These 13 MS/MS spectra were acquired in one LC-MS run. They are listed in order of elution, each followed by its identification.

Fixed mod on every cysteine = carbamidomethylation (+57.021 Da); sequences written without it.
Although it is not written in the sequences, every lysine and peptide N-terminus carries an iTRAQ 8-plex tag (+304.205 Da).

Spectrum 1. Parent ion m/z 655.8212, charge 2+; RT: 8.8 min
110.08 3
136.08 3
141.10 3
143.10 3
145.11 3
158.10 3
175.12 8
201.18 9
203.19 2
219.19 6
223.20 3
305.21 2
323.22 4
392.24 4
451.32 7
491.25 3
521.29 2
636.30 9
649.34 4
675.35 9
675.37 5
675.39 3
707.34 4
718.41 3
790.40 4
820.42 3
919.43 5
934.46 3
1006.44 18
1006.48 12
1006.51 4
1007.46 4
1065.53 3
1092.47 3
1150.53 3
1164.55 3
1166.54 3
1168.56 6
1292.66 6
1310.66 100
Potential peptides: {"SEDAINMAR": 0.90}
Cleavages seen: 6 of 8 | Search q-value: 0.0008 | Neutral mass: 1309.628 Da
Identified fragments: {"whole tag": 305.21, "b1": 392.24, "b2": 521.29, "y6": 675.37, "b4": 707.34, "y7": 790.40, "b5": 820.42, "y8": 919.43, "b7": 1065.53}

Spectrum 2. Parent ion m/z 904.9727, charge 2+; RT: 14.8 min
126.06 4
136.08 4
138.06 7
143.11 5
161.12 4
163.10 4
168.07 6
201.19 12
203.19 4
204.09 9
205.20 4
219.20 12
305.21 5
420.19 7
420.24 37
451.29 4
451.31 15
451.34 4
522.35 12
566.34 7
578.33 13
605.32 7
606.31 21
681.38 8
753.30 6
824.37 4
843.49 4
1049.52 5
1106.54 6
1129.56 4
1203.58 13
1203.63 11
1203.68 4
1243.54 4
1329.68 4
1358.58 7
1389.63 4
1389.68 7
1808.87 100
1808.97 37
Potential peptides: {"DWPGPGVDDDK": 0.99}
Cleavages seen: 7 of 10 | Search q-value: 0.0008 | Neutral mass: 1807.931 Da
Identified fragments: {"b1": 420.24, "y1": 451.31, "y2": 566.34, "a2": 578.33, "b2": 606.31, "y3": 681.38, "y7": 1049.52, "y8": 1106.54, "y9": 1203.63, "b10": 1358.58, "y10": 1389.68}

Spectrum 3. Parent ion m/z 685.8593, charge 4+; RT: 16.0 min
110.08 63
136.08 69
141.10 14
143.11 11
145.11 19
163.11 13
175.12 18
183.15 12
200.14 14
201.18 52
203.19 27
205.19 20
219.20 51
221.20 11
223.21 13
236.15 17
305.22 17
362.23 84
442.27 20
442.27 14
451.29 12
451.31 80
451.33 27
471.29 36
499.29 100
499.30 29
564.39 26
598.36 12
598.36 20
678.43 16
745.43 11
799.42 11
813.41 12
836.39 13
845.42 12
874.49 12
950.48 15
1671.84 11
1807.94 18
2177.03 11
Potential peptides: {"GHVFEEM(ox)QRPGTPLYNIK": 0.98}
Cleavages seen: 9 of 17 | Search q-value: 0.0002 | Neutral mass: 2739.408 Da
Identified fragments: {"b1": 362.23, "y1": 451.31, "a2": 471.29, "b2": 499.29, "y2": 564.39, "b3": 598.36, "y3": 678.43, "b4": 745.43, "b12-H2O++": 836.39, "b12++": 845.42, "b14++": 950.48, "b12-H2O": 1671.84, "b16": 2177.03}

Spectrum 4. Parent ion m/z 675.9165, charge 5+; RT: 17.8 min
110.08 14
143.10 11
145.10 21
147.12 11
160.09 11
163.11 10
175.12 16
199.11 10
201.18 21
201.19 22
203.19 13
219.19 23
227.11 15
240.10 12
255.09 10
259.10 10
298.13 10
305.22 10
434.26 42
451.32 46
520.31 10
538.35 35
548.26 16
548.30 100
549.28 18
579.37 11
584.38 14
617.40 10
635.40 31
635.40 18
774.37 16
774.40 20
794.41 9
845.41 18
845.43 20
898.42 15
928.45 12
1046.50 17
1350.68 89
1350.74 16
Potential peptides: {"ENPEATEQTFNSNISRDEMENPSK": 0.90}
Cleavages seen: 6 of 23 | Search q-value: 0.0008 | Neutral mass: 3374.546 Da
Identified fragments: {"b1": 434.26, "y1": 451.32, "y2": 538.35, "b2": 548.30, "y3-H2O": 617.40, "y3": 635.40, "b5": 845.43}

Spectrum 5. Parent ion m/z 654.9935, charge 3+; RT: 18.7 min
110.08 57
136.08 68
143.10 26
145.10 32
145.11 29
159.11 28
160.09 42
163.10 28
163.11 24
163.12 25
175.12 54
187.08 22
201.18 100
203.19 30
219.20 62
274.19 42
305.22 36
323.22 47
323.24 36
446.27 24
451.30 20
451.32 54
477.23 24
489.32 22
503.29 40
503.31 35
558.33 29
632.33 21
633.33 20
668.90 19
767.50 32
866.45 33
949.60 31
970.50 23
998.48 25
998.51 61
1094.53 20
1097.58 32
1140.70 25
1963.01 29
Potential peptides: {"RGGYMEVTGFSAEVR": 0.90}
Cleavages seen: 5 of 14 | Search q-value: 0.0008 | Neutral mass: 1961.959 Da
Identified fragments: {"y1": 175.12, "y2": 274.19, "whole tag": 305.22, "b3-NH3": 558.33, "y8": 866.45, "b6": 998.51, "y10": 1094.53, "b7": 1097.58, "p": 1963.01}

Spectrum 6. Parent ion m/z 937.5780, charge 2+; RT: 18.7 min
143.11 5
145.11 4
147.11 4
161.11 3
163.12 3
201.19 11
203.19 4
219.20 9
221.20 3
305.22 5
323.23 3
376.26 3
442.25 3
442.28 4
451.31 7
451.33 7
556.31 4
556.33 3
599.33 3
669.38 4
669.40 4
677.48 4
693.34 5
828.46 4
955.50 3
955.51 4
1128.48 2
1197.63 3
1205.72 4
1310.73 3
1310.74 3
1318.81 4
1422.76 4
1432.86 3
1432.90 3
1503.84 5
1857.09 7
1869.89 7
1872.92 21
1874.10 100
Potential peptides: {"HNITANIELIK": 0.99}
Cleavages seen: 7 of 10 | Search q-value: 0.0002 | Neutral mass: 1873.141 Da
Identified fragments: {"b1": 442.28, "y1": 451.31, "b2": 556.31, "b8++": 599.33, "b3": 669.40, "y3": 677.48, "b6": 955.51, "b8": 1197.63, "y8": 1205.72, "b9": 1310.73, "y9": 1318.81, "y10": 1432.86}

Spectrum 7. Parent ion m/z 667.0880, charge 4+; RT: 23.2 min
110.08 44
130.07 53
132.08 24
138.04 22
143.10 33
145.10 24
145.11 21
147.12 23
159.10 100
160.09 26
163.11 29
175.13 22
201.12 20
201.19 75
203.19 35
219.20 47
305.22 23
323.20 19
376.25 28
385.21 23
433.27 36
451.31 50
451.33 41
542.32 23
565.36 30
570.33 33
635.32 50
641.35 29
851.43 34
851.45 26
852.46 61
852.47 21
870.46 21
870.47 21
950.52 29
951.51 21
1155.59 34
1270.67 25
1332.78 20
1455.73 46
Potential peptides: {"AGHAGATVGENWFIVGGGDNK": 0.99}
Cleavages seen: 12 of 20 | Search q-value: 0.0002 | Neutral mass: 2664.323 Da
Identified fragments: {"b1": 376.25, "b6++": 385.21, "b2": 433.27, "y1": 451.33, "y2": 565.36, "b3": 570.33, "b11++": 635.32, "y6": 851.45, "b7-H2O": 852.46, "b7": 870.47, "y7": 950.52, "b10": 1155.59, "b12": 1455.73}

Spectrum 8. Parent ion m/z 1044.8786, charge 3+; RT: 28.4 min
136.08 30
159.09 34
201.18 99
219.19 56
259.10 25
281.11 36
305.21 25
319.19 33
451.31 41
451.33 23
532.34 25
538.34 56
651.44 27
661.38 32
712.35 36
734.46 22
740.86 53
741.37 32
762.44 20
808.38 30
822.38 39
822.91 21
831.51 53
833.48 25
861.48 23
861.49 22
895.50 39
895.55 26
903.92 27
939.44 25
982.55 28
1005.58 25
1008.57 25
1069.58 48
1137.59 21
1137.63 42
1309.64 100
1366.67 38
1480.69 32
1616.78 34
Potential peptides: {"RAETVFEGDGGGYYAWSSPM(ox)LSK": 0.99}
Cleavages seen: 18 of 22 | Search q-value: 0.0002 | From protein: Cupin type-1 domain-containing protein (Ahy_A03g010686, A0A445DN63) | Neutral mass: 3131.614 Da
Identified fragments: {"imm W": 159.09, "y1": 451.33, "b2": 532.34, "y2": 538.34, "y3": 651.44, "b3": 661.38, "b11++": 712.35, "b12++": 740.86, "b4": 762.44, "b13++": 822.38, "b5": 861.49, "b14++": 903.92, "b15++": 939.44, "y6": 982.55, "y7-CH4SO": 1005.58, "b6": 1008.57, "y7": 1069.58, "b7": 1137.63, "b9": 1309.64, "b10": 1366.67}

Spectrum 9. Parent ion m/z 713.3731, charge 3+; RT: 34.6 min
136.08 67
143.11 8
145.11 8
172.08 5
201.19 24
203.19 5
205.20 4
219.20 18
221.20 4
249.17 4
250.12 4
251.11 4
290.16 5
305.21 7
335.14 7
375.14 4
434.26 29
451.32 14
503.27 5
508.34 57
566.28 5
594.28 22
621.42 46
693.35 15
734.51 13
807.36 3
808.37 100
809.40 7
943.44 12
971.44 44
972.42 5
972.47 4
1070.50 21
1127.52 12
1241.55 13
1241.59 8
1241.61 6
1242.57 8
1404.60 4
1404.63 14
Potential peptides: {"ECVDYVGNYLLGK": 0.99}
Cleavages seen: 12 of 12 | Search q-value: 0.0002 | Neutral mass: 2137.097 Da
Identified fragments: {"b1": 434.26, "y1": 451.32, "y2": 508.34, "a2": 566.28, "b2": 594.28, "y3": 621.42, "b3": 693.35, "y4": 734.51, "b4": 808.37, "b5": 971.44, "b6": 1070.50, "b7": 1127.52, "b8": 1241.59, "b9": 1404.63}

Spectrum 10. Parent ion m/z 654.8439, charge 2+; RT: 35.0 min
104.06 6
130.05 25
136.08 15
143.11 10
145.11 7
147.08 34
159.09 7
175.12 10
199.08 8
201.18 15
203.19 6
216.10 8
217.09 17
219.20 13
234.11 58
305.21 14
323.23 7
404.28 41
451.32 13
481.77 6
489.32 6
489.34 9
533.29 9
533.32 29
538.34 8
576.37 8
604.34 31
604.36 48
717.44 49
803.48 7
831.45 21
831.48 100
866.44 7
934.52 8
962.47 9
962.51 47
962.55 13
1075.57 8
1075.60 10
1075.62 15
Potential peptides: {"VEAINMLSQ": 0.99}
Cleavages seen: 7 of 8 | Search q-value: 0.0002 | Neutral mass: 1307.673 Da
Identified fragments: {"y2-H2O": 216.10, "y2-NH3": 217.09, "y2": 234.11, "whole tag": 305.21, "b1": 404.28, "b2": 533.32, "a3": 576.37, "b3": 604.36, "b4": 717.44, "b5": 831.48, "a6": 934.52, "b6": 962.51, "b7": 1075.62}

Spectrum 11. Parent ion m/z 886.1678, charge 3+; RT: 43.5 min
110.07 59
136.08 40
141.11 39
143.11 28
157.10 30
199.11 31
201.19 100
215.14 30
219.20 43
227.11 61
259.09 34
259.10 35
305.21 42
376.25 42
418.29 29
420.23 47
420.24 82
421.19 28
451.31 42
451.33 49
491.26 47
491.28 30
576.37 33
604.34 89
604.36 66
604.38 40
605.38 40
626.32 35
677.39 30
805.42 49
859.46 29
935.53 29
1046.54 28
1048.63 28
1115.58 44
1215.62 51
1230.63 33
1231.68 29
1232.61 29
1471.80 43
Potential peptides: {"DALPASLEELQHLAGGADIK": 0.90}
Cleavages seen: 6 of 19 | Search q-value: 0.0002 | Neutral mass: 2655.482 Da
Identified fragments: {"whole tag": 305.21, "b1": 420.24, "b2": 491.28, "a3": 576.37, "b3": 604.36, "y7": 935.53, "y8": 1048.63, "b11": 1471.80}

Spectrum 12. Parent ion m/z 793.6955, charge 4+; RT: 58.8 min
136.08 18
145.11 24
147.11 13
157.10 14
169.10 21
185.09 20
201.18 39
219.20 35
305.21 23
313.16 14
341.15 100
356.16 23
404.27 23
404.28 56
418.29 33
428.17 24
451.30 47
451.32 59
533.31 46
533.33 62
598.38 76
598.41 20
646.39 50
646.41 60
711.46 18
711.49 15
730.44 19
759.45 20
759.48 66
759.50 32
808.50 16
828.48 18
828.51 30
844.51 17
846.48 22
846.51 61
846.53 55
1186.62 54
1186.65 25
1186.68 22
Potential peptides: {"VELLSPAGDVVSAVLTSPSGNYLFK": 0.90}
Cleavages seen: 8 of 24 | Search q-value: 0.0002 | Neutral mass: 3170.753 Da
Identified fragments: {"imm Y": 136.08, "int. PAGD": 341.15, "b1": 404.28, "y1": 451.32, "b2": 533.33, "y2": 598.38, "b3": 646.41, "b4": 759.50, "b5-H2O": 828.51, "b5": 846.53, "b9": 1186.65}

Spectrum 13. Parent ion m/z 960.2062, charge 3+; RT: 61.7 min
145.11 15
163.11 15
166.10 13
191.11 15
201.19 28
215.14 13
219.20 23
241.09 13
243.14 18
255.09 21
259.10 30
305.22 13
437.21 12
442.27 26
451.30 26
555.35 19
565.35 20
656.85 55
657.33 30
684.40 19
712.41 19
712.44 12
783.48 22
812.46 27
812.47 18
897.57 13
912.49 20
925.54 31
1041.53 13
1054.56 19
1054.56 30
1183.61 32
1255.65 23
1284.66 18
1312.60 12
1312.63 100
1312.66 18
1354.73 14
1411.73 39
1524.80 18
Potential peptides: {"HLEQLEEEVLVTLEEAFNK": 0.99}
Cleavages seen: 16 of 18 | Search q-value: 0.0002 | From protein: glutathione transferase (Ahy_B05g077978, A0A444Z614) | Neutral mass: 2877.597 Da
Identified fragments: {"b1": 442.27, "b2": 555.35, "y2": 565.35, "b8++": 656.85, "b3": 684.40, "y3": 712.44, "y4": 783.48, "b4": 812.46, "y5": 912.49, "b5": 925.54, "y6": 1041.53, "b6": 1054.56, "b7": 1183.61, "y8": 1255.65, "a8": 1284.66, "b8": 1312.66, "y9": 1354.73, "b9": 1411.73, "b10": 1524.80}

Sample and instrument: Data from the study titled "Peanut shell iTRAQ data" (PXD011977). The biological source of the sample is Arachis hypogaea. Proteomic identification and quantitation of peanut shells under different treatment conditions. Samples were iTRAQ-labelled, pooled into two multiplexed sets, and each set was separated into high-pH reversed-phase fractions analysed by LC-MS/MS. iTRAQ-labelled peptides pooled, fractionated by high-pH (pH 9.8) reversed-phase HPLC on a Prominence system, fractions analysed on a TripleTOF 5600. Recorded for this sample: run type: fraction series; material: shell; extract: high-pH reversed-phase peptide fraction; itraq channels: mixed treatment conditions. Digestion was done with trypsin. Acquisition instrument: TripleTOF 5600.